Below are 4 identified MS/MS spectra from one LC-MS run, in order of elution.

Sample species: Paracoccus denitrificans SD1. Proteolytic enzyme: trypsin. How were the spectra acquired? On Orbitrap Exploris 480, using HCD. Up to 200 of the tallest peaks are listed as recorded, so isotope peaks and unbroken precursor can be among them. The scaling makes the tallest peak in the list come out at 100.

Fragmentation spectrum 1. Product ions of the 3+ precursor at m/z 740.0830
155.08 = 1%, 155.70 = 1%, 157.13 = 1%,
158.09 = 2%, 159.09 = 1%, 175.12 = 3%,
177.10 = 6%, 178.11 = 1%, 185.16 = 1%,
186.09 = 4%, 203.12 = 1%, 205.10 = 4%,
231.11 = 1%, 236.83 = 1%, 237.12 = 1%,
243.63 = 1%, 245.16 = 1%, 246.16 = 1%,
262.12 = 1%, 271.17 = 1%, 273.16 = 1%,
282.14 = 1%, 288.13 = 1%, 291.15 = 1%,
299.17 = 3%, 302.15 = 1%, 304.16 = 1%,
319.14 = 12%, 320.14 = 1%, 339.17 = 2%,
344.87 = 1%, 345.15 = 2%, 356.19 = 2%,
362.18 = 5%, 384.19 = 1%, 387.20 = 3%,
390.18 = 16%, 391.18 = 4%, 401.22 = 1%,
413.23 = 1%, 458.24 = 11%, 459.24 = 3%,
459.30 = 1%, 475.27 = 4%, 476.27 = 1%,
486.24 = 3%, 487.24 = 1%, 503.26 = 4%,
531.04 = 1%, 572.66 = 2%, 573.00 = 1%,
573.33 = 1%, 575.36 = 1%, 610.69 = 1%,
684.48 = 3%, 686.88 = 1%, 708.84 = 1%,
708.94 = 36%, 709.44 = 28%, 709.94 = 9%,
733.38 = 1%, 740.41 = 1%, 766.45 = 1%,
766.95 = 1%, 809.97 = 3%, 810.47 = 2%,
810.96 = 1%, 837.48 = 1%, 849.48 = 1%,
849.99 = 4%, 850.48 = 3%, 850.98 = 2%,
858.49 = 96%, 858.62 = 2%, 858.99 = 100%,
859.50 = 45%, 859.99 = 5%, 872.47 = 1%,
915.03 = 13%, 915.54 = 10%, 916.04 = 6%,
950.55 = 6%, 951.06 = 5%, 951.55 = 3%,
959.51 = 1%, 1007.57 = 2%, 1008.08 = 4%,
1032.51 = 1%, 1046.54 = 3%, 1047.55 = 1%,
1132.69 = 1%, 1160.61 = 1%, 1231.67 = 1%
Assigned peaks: 175.12 is y1+ +R | 246.16 is y2+ +A | 684.48 is y6+ | 575.36 is y10++ | 708.94 is y13++ +GPL | 766.45 is y14++ +D | 809.97 is y15++ +S | 858.49 is y16++ +P | 915.03 is y17++ +L | 950.55 is y18++ +A | 1007.57 is y19++ +N | 205.10 is b2+ +GF | 319.14 is b3+ +N | 390.18 is b4+ +A | 503.26 is b5+ +L | 158.09 is y1-NH3+ | 1132.69 is y10-NH3+ | 849.48 is y16-H2O++ | 486.24 is b5-NH3+ | 177.10 is a2+ | 291.15 is a3+ | 362.18 is a4+ | 475.27 is a5+ | 155.08 is int GP | 186.09 is int NA | 262.12 is int FN | 299.17 is int NAL | 178.11 is a2+ 13C | 320.14 is b3+ 13C | 391.18 is b4+ 13C | 476.27 is a5+ 13C | 487.24 is b5-NH3+ 13C | 709.44 is y13++ 13C | 709.94 is y13++ 13C2 | 766.95 is y14++ 13C | 810.47 is y15++ 13C | 858.99 is y16++ 13C | 859.50 is y16++ 13C2 | 859.99 is y16++ 13C3 | 915.54 is y17++ 13C | 916.04 is y17++ 13C2 | 951.06 is y18++ 13C | 951.55 is y18++ 13C2 | 1008.08 is y19++ 13C
Matches:
1. GFNALPSDGPLPRPDLIIVAR | 90%
Cleavages seen: 11 of 20
Source protein: Exodeoxyribonuclease 7 large subunit (xseA, A1B9A0)
Neutral mass: 2217.227 Da
Stretches of unproven order: G1-F2, G9-L11, P12-D15, L16-V19

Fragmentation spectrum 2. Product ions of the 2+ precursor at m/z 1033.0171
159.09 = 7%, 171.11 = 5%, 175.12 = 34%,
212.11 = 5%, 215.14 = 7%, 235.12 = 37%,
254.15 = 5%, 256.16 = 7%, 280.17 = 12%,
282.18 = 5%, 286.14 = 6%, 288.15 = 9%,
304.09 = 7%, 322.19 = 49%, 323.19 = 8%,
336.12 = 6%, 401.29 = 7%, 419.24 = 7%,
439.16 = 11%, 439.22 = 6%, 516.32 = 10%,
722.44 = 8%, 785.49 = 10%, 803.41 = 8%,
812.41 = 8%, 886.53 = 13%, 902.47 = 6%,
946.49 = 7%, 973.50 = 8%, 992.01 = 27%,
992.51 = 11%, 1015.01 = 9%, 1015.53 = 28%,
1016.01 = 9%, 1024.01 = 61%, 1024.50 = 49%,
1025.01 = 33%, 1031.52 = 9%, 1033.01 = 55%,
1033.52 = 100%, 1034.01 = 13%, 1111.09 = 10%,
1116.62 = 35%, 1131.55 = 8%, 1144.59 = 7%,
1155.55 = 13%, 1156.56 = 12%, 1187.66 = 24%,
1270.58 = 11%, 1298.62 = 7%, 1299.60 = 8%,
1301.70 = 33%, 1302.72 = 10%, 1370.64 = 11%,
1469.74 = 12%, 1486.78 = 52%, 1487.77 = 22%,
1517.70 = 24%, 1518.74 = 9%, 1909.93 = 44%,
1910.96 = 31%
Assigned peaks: 175.12 is y1+ +R | 401.29 is y3+ +LL | 516.32 is y4+ +D | 785.49 is y7+ +GLV | 886.53 is y8+ +T | 1116.62 is y10+ +TE | 1187.66 is y11+ +A | 1301.70 is y12+ +N | 1486.78 is y14+ +GQ | 1024.01 is prec-H2O++ | 1024.50 is prec-H2O++ 13C | 1025.01 is prec-H2O++ 13C2 | 1302.72 is y12+ 13C | 1487.77 is y14+ 13C
Matches:
1. MNGYLGQNATETGLVDLLR | 99%
Cleavages seen: 9 of 18
Source protein: Asparagine synthetase domain-containing protein (Pden_3554, A1B7Y0)
Neutral mass: 2064.020 Da
Stretches of unproven order: M1-L5, G6-Q7, T10-E11, G13-V15

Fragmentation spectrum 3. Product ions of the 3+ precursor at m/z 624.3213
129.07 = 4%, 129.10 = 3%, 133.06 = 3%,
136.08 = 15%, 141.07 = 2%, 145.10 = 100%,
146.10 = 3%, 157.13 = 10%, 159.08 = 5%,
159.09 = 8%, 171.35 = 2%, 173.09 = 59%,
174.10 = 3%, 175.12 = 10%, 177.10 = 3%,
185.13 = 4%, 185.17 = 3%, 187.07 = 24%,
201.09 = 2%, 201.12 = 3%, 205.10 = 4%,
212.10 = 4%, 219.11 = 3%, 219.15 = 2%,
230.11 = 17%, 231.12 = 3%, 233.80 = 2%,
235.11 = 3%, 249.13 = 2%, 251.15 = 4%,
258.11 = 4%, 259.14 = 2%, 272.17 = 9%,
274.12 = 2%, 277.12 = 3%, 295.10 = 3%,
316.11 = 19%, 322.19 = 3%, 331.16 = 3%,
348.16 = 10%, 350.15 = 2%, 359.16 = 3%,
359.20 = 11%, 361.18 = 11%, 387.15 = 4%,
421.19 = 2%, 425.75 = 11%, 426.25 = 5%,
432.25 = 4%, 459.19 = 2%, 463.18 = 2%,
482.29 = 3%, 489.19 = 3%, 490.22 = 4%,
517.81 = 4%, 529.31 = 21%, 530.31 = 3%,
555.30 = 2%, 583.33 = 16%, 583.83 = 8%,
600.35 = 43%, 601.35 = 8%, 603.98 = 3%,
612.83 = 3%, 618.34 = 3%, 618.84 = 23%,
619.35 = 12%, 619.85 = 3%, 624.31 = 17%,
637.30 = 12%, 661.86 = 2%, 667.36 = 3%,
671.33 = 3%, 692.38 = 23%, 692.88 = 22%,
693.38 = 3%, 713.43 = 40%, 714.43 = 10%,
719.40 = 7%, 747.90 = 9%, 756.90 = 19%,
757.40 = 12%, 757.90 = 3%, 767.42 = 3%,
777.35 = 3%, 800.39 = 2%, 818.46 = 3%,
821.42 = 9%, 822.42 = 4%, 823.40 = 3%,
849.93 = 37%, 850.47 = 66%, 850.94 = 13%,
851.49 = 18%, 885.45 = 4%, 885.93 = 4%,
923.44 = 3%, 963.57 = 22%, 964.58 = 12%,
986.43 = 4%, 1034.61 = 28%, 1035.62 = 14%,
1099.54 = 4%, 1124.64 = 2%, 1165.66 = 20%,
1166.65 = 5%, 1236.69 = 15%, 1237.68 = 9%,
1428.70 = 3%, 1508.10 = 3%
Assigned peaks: 175.12 is y1+ +R | 272.17 is y2+ +P | 359.20 is y3+ +S | 529.31 is y5+ +GL | 600.35 is y6+ +A | 713.43 is y7+ +L | 425.75 is y8++ +H | 963.57 is y9+ +L | 482.29 is y9++ | 1034.61 is y10+ +A | 517.81 is y10++ | 1165.66 is y11+ +M | 583.33 is y11++ | 1236.69 is y12+ +A | 618.84 is y12++ | 692.38 is y13++ +F | 756.90 is y14++ +E | 821.42 is y15++ +E | 849.93 is y16++ +G | 885.45 is y17++ +A | 173.09 is b2+ +TA | 230.11 is b3+ +G | 359.16 is b4+ +E | 800.39 is b16++ | 747.90 is y14-H2O++ | 212.10 is b3-H2O+ | 145.10 is a2+ | 331.16 is a4+ | 129.07 is int AG | 157.13 is int AL-CO | 159.08 is int GE-CO | 185.13 is int AL | 187.07 is int GE | 201.12 is int LS | 219.11 is int FA | 251.15 is int LH | 258.11 is int AGE | 274.12 is int AMA | 277.12 is int EF | 316.11 is int GEE | 322.19 is int ALH | 348.16 is int EFA | 350.15 is int FAM | 387.15 is int AGEE | 421.19 is int FAMA | 463.18 is int GEEF | 146.10 is a2+ 13C | 174.10 is b2+ 13C | 231.12 is b3+ 13C | 426.25 is y8++ 13C | 530.31 is y5+ 13C | 583.83 is y11++ 13C | 601.35 is y6+ 13C | 619.35 is y12++ 13C | 619.85 is y12++ 13C2 | 692.88 is y13++ 13C | 693.38 is y13++ 13C2 | 714.43 is y7+ 13C | 757.40 is y14++ 13C | 757.90 is y14++ 13C2 | 964.58 is y9+ 13C | 1035.62 is y10+ 13C | 1166.65 is y11+ 13C
Matches:
1. TAGEEFAMALHLAGLSPR | 99%
Cleavages seen: 16 of 17
Source protein: Cobaltochelatase CobN subunit (Pden_2532, A1B525)
Neutral mass: 1869.942 Da
Stretches of unproven order: G14-L15
Probably mixed in: GFVMGDGVYEVTSVLDGK (3+), giving 205.10 is b2+ | 432.25 is y4+ | 618.34 is y6+ | 719.40 is y7+ | 818.46 is y8+

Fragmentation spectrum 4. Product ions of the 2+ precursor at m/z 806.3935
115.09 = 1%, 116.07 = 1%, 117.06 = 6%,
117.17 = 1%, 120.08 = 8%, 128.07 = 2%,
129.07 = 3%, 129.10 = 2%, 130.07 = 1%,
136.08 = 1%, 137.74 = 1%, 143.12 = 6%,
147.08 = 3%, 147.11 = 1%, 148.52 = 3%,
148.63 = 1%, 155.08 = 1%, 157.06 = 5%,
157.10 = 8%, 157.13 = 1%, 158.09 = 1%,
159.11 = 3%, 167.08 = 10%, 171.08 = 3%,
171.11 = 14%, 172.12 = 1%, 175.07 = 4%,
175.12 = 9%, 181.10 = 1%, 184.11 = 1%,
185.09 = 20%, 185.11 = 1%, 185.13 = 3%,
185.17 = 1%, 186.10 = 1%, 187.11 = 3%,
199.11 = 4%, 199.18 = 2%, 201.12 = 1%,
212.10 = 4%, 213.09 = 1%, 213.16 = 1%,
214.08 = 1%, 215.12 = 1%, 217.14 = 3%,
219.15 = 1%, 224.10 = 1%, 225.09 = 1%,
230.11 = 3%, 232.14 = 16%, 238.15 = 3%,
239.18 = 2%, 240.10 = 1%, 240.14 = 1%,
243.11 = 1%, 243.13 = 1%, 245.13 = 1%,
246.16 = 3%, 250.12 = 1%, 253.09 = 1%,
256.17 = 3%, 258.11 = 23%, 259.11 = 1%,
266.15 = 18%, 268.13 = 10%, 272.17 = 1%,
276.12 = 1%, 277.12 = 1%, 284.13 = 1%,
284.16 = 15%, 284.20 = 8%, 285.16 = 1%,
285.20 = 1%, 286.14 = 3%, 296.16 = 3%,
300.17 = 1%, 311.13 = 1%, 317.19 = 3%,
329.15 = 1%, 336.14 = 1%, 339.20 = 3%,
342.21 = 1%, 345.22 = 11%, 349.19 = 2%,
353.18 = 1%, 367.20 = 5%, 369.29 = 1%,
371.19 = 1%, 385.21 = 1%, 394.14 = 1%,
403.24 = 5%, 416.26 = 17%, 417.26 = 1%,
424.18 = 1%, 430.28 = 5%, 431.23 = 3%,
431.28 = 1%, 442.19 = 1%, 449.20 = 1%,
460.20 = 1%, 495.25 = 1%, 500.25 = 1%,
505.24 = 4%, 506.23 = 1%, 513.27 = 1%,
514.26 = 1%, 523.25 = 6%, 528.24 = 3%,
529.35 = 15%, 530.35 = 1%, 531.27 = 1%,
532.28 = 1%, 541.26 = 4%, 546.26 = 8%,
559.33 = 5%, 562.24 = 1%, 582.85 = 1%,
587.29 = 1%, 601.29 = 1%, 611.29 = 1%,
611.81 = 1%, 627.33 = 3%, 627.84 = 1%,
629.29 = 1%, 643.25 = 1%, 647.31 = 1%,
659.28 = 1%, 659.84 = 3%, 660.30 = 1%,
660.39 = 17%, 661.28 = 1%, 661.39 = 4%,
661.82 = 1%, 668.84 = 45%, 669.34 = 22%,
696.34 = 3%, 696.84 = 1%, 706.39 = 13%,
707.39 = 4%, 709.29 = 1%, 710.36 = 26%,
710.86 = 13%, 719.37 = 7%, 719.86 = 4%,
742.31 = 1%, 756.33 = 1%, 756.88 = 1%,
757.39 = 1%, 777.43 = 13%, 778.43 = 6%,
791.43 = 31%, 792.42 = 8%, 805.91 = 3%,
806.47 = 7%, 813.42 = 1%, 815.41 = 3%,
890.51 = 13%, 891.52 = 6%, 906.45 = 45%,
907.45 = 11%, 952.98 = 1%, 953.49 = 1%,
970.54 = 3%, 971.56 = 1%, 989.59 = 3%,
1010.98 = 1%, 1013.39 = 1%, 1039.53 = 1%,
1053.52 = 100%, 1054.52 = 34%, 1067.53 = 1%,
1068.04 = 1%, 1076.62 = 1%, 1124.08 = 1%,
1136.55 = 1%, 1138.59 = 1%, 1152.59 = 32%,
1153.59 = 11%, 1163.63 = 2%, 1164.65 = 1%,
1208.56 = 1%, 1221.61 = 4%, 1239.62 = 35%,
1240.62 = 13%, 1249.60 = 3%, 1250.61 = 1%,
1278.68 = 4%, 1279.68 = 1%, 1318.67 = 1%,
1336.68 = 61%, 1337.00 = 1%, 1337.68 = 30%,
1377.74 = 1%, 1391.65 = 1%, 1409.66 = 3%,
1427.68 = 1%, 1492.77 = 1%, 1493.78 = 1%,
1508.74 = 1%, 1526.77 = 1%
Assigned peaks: 175.12 is y1+ +R | 232.14 is y2+ +G | 345.22 is y3+ +L | 416.26 is y4+ +A | 529.35 is y5+ +L | 660.39 is y6+ +M | 791.43 is y7+ +M | 906.45 is y8+ +D | 1053.52 is y9+ +F | 1152.59 is y10+ +V | 1239.62 is y11+ +S | 1336.68 is y12+ +P | 668.84 is y12++ | 719.37 is y13++ +T | 175.07 is b2+ +SS | 276.12 is b3+ +T | 460.20 is b5+ +PS | 158.09 is y1-NH3+ | 215.12 is y2-NH3+ | 1221.61 is y11-H2O+ | 611.81 is y11-NH3++ | 1318.67 is y12-H2O+ | 659.84 is y12-H2O++ | 710.36 is y13-H2O++ | 157.06 is b2-H2O+ | 258.11 is b3-H2O+ | 442.19 is b5-H2O+ | 541.26 is b6-H2O+ | 147.08 is a2+ | 157.10 is int PS-CO | 157.13 is int LA-CO | 159.11 is int SV-CO | 167.08 is int PS-H2O | 181.10 is int TP-H2O | 185.09 is int PS | 185.13 is int LA | 187.11 is int SV | 199.11 is int TP | 217.14 is int ML-CO | 245.13 is int ML | 266.15 is int PSV-H2O | 268.13 is int STP-H2O | 284.16 is int PSV | 286.14 is int STP | 385.21 is int TPSV | 394.14 is int FDM | 431.23 is int PSVF | 449.20 is int SVFD | 546.26 is int PSVFD | 120.08 is imm. F | 259.11 is b3-H2O+ 13C | 285.16 is int PSV 13C | 417.26 is y4+ 13C | 530.35 is y5+ 13C | 661.39 is y6+ 13C | 669.34 is y12++ 13C | 710.86 is y13-H2O++ 13C | 719.86 is y13++ 13C | 792.42 is y7+ 13C | 907.45 is y8+ 13C | 1054.52 is y9+ 13C | 1153.59 is y10+ 13C | 1240.62 is y11+ 13C | 1337.68 is y12+ 13C
Matches:
1. SSTPSVFDMMLALGR | 99%
Cleavages seen: 13 of 14
Source protein: Glutamate--tRNA ligase 2 (gltX2, A1B8E0)
Neutral mass: 1610.772 Da
Stretches of unproven order: none
Probably mixed in: VALIDGAFHDVDSSVLAFEIAAR (3+), giving 171.11 is b2+ | 246.16 is y2+ | 284.20 is b3+ | 317.19 is y3+ | 430.28 is y4+ | 706.39 is y6+ | 777.43 is y7+ | 890.51 is y8+ | 1138.59 is b11+ | 1278.68 is y12+ | 1377.74 is y13+ | 1427.68 is b14+ | 1492.77 is y14+